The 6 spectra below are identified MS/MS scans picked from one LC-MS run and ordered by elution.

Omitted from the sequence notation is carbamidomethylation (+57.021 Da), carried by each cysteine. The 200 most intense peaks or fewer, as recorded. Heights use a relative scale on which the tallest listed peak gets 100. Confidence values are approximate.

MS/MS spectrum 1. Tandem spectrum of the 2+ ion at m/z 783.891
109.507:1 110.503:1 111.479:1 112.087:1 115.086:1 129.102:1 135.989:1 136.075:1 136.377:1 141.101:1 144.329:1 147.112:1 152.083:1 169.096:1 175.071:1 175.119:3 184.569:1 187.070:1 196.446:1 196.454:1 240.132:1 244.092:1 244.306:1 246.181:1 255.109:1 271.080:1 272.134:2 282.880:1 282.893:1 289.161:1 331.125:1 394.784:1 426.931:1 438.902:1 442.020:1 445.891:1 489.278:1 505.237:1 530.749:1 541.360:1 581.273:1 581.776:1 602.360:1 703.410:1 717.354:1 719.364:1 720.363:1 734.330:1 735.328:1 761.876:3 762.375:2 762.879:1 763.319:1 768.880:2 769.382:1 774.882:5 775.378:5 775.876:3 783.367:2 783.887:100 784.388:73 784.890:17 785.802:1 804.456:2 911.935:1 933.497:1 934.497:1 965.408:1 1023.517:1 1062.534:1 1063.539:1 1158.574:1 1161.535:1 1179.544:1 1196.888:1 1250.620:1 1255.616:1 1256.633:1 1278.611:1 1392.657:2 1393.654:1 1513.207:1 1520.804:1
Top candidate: SSSSREETTLTVNR (99%)
Matched intensity: 86%
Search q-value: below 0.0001
Neutral mass: 1565.767 Da
What each peak is: 175.119 y1, 289.161 y2, 489.278 y4, 602.360 y5, 703.410 y6, 804.456 y7, 933.497 y8, 1062.534 y9, 175.071 b2, 505.237 b5, 763.319 b7, 965.408 b9, 1179.544 b11, 1278.611 b12, 1392.657 b13, 272.134 y2-17, 244.092 b3-18, 331.125 b4-18, 530.749 b10-18^2, 1161.535 b11-18, 581.273 b11-18^2, 735.328 a7, 1250.620 a12, 774.882 precursor-18^2, 775.378 precursor-17^2, 783.887 precursor^2, 112.087 R-17 immonium, 581.776 b11-18^2 iso1, 775.876 precursor-17^2 iso1, 784.388 precursor^2 iso1, 784.890 precursor^2 iso2, 934.497 y8 iso1, 1063.539 y9 iso1, 1393.654 b13 iso1

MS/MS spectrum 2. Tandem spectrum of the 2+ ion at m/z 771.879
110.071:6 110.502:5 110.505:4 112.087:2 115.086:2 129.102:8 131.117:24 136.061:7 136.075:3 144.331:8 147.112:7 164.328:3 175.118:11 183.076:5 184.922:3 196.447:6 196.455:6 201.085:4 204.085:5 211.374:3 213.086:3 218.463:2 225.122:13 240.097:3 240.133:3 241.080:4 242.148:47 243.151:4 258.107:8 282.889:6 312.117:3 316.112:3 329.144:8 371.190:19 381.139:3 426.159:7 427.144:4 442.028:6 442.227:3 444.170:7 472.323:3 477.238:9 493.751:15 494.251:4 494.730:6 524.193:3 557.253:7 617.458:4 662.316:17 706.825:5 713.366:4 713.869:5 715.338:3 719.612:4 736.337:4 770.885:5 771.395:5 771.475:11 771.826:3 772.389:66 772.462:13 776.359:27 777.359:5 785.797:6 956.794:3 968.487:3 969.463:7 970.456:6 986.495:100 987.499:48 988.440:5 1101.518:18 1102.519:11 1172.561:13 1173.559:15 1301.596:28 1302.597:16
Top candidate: IQEADPINGQSSQR (99%)
Matched intensity: 63%
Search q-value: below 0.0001
Neutral mass: 1541.743 Da
What each peak is: 175.118 y1, 477.238 y4, 662.316 y6, 776.359 y7, 986.495 y9, 493.751 y9^2, 1101.518 y10, 1172.561 y11, 1301.596 y12, 715.338 y13^2, 242.148 b2, 371.190 b3, 442.227 b4, 557.253 b5, 968.487 y9-18, 969.463 y9-17, 706.825 y13-17^2, 225.122 b2-17, 183.076 internal EA-18, 201.085 internal EA, 213.086 internal DP, 240.097 internal QE-18, 258.107 internal QE, 316.112 internal EAD, 329.144 internal QEA, 444.170 internal QEAD, 112.087 R-17 immonium, 243.151 b2 iso1, 494.251 y9^2 iso1, 777.359 y7 iso1, 987.499 y9 iso1, 1102.519 y10 iso1, 1173.559 y11 iso1, 1302.597 y12 iso1

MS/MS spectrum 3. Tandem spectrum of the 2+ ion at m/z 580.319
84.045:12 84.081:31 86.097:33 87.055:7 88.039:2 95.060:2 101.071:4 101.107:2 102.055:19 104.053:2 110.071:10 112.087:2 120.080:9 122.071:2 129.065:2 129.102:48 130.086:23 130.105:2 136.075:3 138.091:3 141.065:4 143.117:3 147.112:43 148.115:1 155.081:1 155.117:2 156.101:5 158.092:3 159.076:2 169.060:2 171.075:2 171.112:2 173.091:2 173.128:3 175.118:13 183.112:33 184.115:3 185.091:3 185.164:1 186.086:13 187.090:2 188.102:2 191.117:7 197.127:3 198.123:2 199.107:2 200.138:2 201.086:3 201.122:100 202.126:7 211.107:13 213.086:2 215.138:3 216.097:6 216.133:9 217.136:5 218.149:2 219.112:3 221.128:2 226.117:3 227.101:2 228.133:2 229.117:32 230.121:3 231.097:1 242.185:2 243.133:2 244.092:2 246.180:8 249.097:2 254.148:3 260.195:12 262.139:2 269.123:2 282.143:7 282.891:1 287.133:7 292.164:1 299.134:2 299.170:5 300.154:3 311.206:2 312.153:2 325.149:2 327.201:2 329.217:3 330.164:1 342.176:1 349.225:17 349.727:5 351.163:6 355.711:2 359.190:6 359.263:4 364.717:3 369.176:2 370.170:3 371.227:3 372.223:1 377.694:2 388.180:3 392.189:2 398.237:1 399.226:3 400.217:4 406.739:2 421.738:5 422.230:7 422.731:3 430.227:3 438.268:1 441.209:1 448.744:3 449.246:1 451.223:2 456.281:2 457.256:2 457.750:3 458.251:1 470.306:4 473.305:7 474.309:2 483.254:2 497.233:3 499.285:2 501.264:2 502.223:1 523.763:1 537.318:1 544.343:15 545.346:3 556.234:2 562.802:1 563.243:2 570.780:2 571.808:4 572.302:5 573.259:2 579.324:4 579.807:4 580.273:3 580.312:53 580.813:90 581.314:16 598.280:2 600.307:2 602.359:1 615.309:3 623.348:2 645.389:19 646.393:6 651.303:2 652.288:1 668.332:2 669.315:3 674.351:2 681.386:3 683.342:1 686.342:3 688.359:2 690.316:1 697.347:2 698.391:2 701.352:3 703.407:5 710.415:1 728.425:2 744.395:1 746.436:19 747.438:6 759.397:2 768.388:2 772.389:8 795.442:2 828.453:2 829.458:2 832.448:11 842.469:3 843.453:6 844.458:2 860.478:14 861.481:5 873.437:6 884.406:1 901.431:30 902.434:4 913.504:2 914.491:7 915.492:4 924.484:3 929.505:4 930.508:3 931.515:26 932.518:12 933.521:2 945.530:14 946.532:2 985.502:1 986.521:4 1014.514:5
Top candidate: EVANTTANLVK (99%)
Matched intensity: 56%
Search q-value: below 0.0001
Neutral mass: 1158.623 Da
What each peak is: 147.112 y1, 246.180 y2, 359.263 y3, 473.305 y4, 544.343 y5, 645.389 y6, 746.436 y7, 860.478 y8, 931.515 y9, 229.117 b2, 300.154 b3, 129.102 y1-18, 130.086 y1-17, 456.281 y4-17, 728.425 y7-18, 364.717 y7-18^2, 842.469 y8-18, 843.453 y8-17, 421.738 y8-18^2, 422.230 y8-17^2, 913.504 y9-18, 914.491 y9-17, 457.256 y9-18^2, 457.750 y9-17^2, 211.107 b2-18, 282.143 b3-18, 497.233 b5-18, 598.280 b6-18, 669.315 b7-18, 102.055 a1, 201.122 a2, 571.808 precursor-17^2, 580.312 precursor^2, 143.117 internal VA-28, 155.081 internal TA-18, 158.092 internal AN-28, 171.112 internal VA, 173.091 internal TA, 186.086 internal AN, 188.102 internal NT-28, 200.138 internal NL-28, 216.097 internal NT, 228.133 internal NL, 269.123 internal ANT-18, 287.133 internal ANT, 299.170 internal ANL, 327.201 internal NLV, 388.180 internal ANTT, 398.237 internal ANLV, 400.217 internal TANL, 84.045 E-18 immonium, 84.081 K-17 immonium, 86.097 L/I immonium, 87.055 N immonium, 101.107 K immonium, 130.105 y1-18 iso1, 148.115 y1 iso1, 187.090 internal AN iso1, 202.126 a2 iso1, 230.121 b2 iso1, 422.731 y8-17^2 iso1, 458.251 y9-17^2 iso1, 474.309 y4 iso1, 545.346 y5 iso1, 646.393 y6 iso1, 747.438 y7 iso1, 844.458 y8-17 iso1, 861.481 y8 iso1, 915.492 y9-17 iso1, 932.518 y9 iso1, 933.521 y9 iso2

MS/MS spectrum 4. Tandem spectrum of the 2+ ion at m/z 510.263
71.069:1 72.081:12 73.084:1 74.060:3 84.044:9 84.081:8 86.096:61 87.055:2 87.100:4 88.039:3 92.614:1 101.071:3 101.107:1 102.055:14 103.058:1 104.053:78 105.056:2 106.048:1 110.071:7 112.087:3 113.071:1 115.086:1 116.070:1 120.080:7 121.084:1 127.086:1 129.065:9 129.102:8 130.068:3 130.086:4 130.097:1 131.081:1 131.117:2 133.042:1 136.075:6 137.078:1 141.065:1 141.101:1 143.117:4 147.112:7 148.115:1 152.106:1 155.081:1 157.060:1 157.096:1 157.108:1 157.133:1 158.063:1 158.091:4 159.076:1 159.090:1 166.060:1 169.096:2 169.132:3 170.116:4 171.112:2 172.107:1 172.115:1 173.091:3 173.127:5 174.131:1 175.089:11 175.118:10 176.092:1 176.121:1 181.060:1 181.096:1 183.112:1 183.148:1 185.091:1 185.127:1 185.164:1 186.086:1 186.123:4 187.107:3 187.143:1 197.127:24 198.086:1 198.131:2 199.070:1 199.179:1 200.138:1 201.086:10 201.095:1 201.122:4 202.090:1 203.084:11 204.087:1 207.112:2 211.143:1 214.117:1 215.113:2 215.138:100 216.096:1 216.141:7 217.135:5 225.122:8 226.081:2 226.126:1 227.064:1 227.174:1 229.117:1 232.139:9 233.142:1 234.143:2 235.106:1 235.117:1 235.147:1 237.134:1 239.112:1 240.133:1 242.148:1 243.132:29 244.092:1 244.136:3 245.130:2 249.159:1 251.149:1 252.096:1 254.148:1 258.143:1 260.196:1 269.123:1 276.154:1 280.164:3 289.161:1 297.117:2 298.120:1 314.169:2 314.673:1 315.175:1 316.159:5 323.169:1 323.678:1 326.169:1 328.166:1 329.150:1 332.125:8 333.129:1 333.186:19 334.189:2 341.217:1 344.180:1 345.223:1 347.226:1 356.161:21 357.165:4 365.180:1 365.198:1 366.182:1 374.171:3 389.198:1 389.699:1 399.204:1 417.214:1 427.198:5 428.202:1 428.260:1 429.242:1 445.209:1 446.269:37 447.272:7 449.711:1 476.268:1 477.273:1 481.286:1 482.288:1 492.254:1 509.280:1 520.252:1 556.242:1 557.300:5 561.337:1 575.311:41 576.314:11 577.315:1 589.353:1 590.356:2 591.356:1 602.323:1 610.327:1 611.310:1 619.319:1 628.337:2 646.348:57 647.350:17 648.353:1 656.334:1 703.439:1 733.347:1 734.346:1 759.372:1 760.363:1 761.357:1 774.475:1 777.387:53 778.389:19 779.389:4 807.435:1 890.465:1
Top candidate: EIMAELTGR (99%)
Matched intensity: 76%
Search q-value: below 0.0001
Neutral mass: 1018.511 Da
What each peak is: 175.118 y1, 232.139 y2, 333.186 y3, 446.269 y4, 575.311 y5, 646.348 y6, 323.678 y6^2, 777.387 y7, 389.198 y7^2, 890.465 y8, 243.132 b2, 374.171 b3, 445.209 b4, 157.108 y1-18, 158.091 y1-17, 215.113 y2-17, 315.175 y3-18, 316.159 y3-17, 428.260 y4-18, 429.242 y4-17, 557.300 y5-18, 628.337 y6-18, 759.372 y7-18, 760.363 y7-17, 225.122 b2-18, 356.161 b3-18, 427.198 b4-18, 556.242 b5-18, 102.055 a1, 215.138 a2, 417.214 a4, 131.081 internal TG-28, 141.065 internal TG-18, 159.076 internal TG, 173.091 internal AE-28, 175.089 internal MA-28, 201.086 internal AE, 203.084 internal MA, 217.135 internal IM-28, 245.130 internal IM, 314.169 internal AEL, 326.169 internal ELT-18, 332.125 internal MAE, 344.180 internal ELT, 74.060 T immonium, 84.044 E-18 immonium, 86.096 L/I immonium, 104.053 M immonium, 112.087 R-17 immonium, 87.100 L/I immonium iso1, 103.058 a1 iso1, 105.056 M immonium iso1, 176.092 internal MA-28 iso1, 176.121 y1 iso1, 202.090 internal AE iso1, 204.087 internal MA iso1, 216.141 a2 iso1, 226.126 b2-18 iso1, 233.142 y2 iso1, 244.136 b2 iso1, 333.129 internal MAE iso1, 334.189 y3 iso1, 357.165 b3-18 iso1, 389.699 y7^2 iso1, 428.202 b4-18 iso1, 447.272 y4 iso1, 576.314 y5 iso1, 577.315 y5 iso2, 647.350 y6 iso1, 648.353 y6 iso2, 778.389 y7 iso1, 779.389 y7 iso2

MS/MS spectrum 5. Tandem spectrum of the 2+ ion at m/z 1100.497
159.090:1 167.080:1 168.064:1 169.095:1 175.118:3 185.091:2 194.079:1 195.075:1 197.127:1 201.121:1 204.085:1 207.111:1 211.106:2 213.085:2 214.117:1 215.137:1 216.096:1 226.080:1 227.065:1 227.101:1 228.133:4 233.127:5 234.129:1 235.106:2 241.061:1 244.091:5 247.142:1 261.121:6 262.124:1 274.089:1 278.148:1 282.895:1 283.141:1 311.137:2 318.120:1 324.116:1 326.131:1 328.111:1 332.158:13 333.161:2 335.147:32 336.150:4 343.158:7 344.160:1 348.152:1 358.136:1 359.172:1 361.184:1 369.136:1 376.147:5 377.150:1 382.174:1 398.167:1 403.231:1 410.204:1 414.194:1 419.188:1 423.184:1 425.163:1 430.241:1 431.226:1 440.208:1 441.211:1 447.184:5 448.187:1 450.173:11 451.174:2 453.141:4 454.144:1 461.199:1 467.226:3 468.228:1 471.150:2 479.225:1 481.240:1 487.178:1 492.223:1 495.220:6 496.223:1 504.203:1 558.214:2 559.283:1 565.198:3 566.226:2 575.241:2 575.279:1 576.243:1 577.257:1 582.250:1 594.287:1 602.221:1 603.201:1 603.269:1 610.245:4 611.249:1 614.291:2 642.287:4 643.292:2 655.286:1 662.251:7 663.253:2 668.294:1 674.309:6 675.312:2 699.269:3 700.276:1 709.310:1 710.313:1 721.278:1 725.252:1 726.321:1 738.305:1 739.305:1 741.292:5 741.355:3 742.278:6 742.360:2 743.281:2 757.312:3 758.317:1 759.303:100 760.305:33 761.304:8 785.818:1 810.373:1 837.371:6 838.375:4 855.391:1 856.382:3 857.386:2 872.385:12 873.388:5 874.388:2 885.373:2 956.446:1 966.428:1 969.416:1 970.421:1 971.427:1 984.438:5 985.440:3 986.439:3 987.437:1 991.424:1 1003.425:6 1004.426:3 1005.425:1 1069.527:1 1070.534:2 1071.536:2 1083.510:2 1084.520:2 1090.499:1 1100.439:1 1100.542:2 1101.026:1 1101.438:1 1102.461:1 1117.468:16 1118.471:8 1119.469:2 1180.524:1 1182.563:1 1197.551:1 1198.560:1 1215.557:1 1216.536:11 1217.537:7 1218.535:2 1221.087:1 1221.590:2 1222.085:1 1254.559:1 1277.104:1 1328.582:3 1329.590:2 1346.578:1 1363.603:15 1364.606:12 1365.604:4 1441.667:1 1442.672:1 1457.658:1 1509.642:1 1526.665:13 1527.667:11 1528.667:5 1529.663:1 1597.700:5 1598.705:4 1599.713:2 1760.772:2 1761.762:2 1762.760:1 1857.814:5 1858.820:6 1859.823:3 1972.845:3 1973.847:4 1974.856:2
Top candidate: VQDPYAYFVNMLPPDDCR (99%)
Matched intensity: 83%
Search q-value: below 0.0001
Neutral mass: 2198.979 Da
What each peak is: 175.118 y1, 335.147 y2, 450.173 y3, 565.198 y4, 662.251 y5, 759.303 y6, 872.385 y7, 1003.425 y8, 1117.468 y9, 1216.536 y10, 1363.603 y11, 1526.665 y12, 1597.700 y13, 1760.772 y14, 1857.814 y15, 1972.845 y16, 228.133 b2, 343.158 b3, 440.208 b4, 603.269 b5, 674.309 b6, 837.371 b7, 984.438 b8, 1083.510 b9, 1197.551 b10, 1328.582 b11, 1441.667 b12, 318.120 y2-17, 741.292 y6-18, 742.278 y6-17, 1346.578 y11-17, 1509.642 y12-17, 211.106 b2-17, 326.131 b3-17, 423.184 b4-17, 966.428 b8-18, 1180.524 b10-17, 575.279 a5, 956.446 a8, 185.091 internal DP-28, 207.111 internal YA-28, 213.085 internal DP, 214.117 internal VN, 216.096 internal QD-28, 233.127 internal PY-28, 235.106 internal YA, 244.091 internal QD, 247.142 internal FV, 261.121 internal PY, 283.141 internal YF-28, 311.137 internal YF, 328.111 internal PDD, 332.158 internal PYA, 359.172 internal NML, 361.184 internal FVN, 376.147 internal DPY, 382.174 internal AYF, 398.167 internal YAY, 410.204 internal YFV, 425.163 internal PPDD, 447.184 internal DPYA, 481.240 internal AYFV, 492.223 internal FVNM, 495.220 internal PYAY, 504.203 internal QDPY, 642.287 internal PYAYF, 741.355 internal PYAYFV, 234.129 internal PY-28 iso1, 262.124 internal PY iso1, 333.161 internal PYA iso1, 336.150 y2 iso1, 344.160 b3 iso1, 377.150 internal DPY iso1, 448.187 internal DPYA iso1, 451.174 y3 iso1, 496.223 internal PYAY iso1, 643.292 internal PYAYF iso1, 663.253 y5 iso1, 675.312 b6 iso1, 742.360 internal PYAYFV iso1, 743.281 y6-17 iso1, 760.305 y6 iso1, 761.304 y6 iso2, 838.375 b7 iso1, 873.388 y7 iso1, 874.388 y7 iso2, 985.440 b8 iso1, 986.439 b8 iso2, 987.437 b8 iso3, 1004.426 y8 iso1, 1005.425 y8 iso2, 1084.520 b9 iso1, 1118.471 y9 iso1, 1119.469 y9 iso2, 1198.560 b10 iso1, 1217.537 y10 iso1, 1218.535 y10 iso2, 1329.590 b11 iso1, 1364.606 y11 iso1, 1365.604 y11 iso2, 1442.672 b12 iso1, 1527.667 y12 iso1, 1528.667 y12 iso2, 1529.663 y12 iso3, 1598.705 y13 iso1, 1599.713 y13 iso2, 1761.762 y14 iso1, 1762.760 y14 iso2, 1858.820 y15 iso1, 1859.823 y15 iso2, 1973.847 y16 iso1, 1974.856 y16 iso2

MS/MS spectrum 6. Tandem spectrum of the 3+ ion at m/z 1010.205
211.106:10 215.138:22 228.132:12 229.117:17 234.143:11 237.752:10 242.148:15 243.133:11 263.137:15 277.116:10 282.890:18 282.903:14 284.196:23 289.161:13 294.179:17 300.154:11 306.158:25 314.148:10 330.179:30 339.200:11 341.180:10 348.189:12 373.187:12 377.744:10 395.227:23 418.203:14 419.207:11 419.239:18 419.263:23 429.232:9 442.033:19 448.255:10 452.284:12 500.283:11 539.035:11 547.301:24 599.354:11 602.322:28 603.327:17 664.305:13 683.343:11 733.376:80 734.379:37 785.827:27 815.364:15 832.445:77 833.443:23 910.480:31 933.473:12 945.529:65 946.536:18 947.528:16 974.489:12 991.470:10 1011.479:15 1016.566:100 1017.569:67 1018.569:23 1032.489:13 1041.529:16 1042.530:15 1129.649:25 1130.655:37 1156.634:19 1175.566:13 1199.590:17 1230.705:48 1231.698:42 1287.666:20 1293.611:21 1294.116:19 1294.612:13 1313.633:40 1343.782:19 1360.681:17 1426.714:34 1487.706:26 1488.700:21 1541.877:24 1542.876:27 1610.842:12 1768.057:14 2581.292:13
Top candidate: FSLVGIGGQDLNDGNPTLTLALVWQLMR (90%)
Matched intensity: 51%
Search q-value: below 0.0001
Neutral mass: 3027.593 Da
What each peak is: 306.158 y2, 419.239 y3, 547.301 y4, 733.376 y5, 832.445 y6, 945.529 y7, 1016.566 y8, 1129.649 y9, 1230.705 y10, 1343.782 y11, 1541.877 y13, 348.189 b3, 974.489 b10, 1487.706 b15, 330.179 b3-18, 599.354 b6-18, 215.138 internal TL, 228.132 internal LN, 229.117 internal DL, 242.148 internal QL, 284.196 internal ALV, 373.187 internal QLM, 734.379 y5 iso1, 833.443 y6 iso1, 946.536 y7 iso1, 1017.569 y8 iso1, 1018.569 y8 iso2, 1488.700 b15 iso1, 1542.876 y13 iso1

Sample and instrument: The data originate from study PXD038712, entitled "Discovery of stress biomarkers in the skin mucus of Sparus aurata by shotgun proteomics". Species sampled: Sparus aurata. Experimental condition: material: skin mucus; treatment: hypoxia. The peptides come from proteins digested with trypsin. The mass spectrometer used for acquisition was Q Exactive.